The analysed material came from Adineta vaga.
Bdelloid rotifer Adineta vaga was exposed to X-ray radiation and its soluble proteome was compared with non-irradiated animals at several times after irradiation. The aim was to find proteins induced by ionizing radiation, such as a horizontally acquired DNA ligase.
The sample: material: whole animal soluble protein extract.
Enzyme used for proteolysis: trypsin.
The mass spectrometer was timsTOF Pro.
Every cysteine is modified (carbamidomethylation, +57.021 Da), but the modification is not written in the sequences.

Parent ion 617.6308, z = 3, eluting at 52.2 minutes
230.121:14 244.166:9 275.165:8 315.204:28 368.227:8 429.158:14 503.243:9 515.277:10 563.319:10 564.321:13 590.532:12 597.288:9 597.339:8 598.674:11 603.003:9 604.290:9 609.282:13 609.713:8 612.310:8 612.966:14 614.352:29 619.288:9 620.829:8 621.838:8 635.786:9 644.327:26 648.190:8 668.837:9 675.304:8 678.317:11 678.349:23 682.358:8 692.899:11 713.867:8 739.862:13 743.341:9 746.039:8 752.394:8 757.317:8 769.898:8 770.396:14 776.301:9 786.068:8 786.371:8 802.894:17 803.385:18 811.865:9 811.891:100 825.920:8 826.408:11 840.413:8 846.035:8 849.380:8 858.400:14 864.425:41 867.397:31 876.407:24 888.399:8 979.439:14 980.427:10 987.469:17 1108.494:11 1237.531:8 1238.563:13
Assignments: 244.166 is y2; 315.204 is y3; 563.319 is y5; 678.349 is y6; 864.425 is y7; 1108.494 is y9; 1237.531 is y10; 739.862 is y12^2; 811.891 is y14^2; 876.407 is y15^2; 614.352 is b6; 987.469 is b9; 803.385 is y14-NH3^2; 867.397 is y15-H2O^2; 635.786 is b11-H2O^2
Call: VESGKLEEDWDFTAPK [0.99]
Molecular formula: C83H123N19O29
Mass error: -1.5 ppm
Explained intensity: 43%
Bonds covered: 10 of 15
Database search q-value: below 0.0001
Order taken from the database: S3-G4, K5-L6, E8-D9, F12-T13, P15-K16